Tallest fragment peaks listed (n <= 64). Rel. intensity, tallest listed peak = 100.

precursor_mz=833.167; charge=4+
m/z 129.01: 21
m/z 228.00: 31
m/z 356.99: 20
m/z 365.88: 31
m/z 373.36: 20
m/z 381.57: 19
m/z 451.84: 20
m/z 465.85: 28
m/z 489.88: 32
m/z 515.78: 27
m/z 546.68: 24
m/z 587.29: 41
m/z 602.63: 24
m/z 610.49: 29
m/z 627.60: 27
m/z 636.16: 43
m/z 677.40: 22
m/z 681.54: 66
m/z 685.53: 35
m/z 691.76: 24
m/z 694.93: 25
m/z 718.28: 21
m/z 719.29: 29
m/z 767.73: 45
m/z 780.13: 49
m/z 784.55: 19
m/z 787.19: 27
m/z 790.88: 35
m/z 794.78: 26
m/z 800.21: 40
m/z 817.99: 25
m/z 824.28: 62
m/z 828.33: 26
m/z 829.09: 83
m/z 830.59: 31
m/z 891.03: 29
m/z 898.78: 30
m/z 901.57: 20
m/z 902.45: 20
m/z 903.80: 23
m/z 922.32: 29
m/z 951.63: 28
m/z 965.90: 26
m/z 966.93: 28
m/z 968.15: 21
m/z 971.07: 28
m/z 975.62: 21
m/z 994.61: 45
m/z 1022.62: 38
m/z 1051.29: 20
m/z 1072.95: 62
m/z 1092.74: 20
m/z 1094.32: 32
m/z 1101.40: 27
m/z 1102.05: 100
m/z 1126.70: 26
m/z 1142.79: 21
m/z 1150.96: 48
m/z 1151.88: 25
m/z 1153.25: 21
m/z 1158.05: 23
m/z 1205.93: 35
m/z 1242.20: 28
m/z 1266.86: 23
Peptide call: KVASSEEVAQVGTISAN(+0.98)GDKEIGEMIAHAMQK - confident
Modified residues: deamidation on N17
Elemental formula: C139H233N39O51S2
Theoretical neutral mass: 3328.6279 Da
Matched intensity: 20%
Precursor neutral mass: 3328.639 Da
Explained peaks: y6 (685.53) | y18(2+) (965.90) | y19(2+) (1022.62) | y20(2+) (1072.95) | y22(2+) (1150.96) | b6 (602.63) | b8 (830.59) | b9 (901.57) | b25(2+) (1266.86) | y21-H2O(2+) (1092.74) | parent-H2O(4+) (829.09)

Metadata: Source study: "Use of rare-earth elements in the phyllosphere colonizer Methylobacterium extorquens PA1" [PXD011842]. Origin (species): Methylorubrum extorquens PA1. Sample details: strain: PA1; material: bacterial cells. The peptides result from digestion with trypsin. Instrument used: Orbitrap Fusion. Fragmentation used: HCD. Expect fragment mass errors of up to 0.5 m/z.